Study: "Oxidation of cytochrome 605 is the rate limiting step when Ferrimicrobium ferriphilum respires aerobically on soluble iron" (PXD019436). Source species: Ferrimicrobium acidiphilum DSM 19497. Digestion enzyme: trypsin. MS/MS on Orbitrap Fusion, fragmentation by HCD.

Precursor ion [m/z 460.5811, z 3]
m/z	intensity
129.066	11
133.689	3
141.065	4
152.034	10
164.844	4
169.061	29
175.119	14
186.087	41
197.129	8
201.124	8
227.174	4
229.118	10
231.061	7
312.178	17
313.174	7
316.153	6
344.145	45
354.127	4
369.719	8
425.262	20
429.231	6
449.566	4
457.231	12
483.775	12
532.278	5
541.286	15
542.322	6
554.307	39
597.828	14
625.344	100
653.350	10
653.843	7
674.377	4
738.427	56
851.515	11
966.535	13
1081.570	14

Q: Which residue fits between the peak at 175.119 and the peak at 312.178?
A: Observed difference: 137.059. Matching residue: histidine (H). Residue mass: 137.059.

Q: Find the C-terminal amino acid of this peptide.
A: R = arginine.

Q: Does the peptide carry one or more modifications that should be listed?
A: Nope.

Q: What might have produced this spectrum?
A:
1. GQIDDLLAEIHR - 99%

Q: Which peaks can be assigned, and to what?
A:
| m/z | ion |
|---|---|
| 169.061 | b2-NH3 |
| 175.119 | y1 |
| 186.087 | b2 |
| 201.124 | internal-ID-CO |
| 227.174 | internal-LL |
| 229.118 | internal-ID |
| 231.061 | internal-DD |
| 312.178 | y2 |
| 313.174 | y5 2+ |
| 344.145 | internal-IDD |
| 369.719 | y6 2+ |
| 425.262 | y3 |
| 457.231 | internal-IDDL |
| 483.775 | y8 2+ |
| 532.278 | y9-H2O 2+ |
| 541.286 | y9 2+ |
| 554.307 | y4 |
| 597.828 | y10 2+ |
| 625.344 | y5 |
| 653.350 | y11-NH3 2+ |
| 738.427 | y6 |
| 851.515 | y7 |
| 966.535 | y8 |
| 1081.570 | y9 |